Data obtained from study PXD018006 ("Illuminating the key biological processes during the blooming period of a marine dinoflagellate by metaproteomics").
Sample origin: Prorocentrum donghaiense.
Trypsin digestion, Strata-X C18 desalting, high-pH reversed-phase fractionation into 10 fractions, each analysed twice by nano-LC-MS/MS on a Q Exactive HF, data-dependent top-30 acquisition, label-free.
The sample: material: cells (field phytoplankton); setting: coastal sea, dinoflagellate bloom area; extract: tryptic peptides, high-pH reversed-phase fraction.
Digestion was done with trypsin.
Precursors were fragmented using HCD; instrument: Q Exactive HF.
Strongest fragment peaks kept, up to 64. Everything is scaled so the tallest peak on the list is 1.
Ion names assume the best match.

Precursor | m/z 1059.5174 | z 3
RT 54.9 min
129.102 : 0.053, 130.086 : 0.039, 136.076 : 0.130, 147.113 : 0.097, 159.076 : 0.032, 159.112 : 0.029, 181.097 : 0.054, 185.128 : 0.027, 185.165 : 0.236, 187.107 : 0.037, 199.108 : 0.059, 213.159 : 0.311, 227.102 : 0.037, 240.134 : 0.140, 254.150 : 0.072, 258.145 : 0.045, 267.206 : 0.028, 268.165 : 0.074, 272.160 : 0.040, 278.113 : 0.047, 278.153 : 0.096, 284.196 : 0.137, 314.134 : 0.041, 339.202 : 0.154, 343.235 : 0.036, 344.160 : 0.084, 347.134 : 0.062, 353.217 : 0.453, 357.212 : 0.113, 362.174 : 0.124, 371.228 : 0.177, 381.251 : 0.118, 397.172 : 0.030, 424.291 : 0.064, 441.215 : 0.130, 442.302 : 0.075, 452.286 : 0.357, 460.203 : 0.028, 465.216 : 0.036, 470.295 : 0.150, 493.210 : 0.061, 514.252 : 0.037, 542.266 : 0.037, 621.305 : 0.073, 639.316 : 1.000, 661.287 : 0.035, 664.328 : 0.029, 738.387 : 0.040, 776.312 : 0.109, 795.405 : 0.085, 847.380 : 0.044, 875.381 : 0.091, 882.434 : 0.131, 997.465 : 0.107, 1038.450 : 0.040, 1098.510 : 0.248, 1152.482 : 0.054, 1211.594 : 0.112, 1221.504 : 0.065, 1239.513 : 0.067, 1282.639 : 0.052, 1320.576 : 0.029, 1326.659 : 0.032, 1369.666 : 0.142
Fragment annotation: no assignments
Call: unknown
Observed mass: 3175.530 Da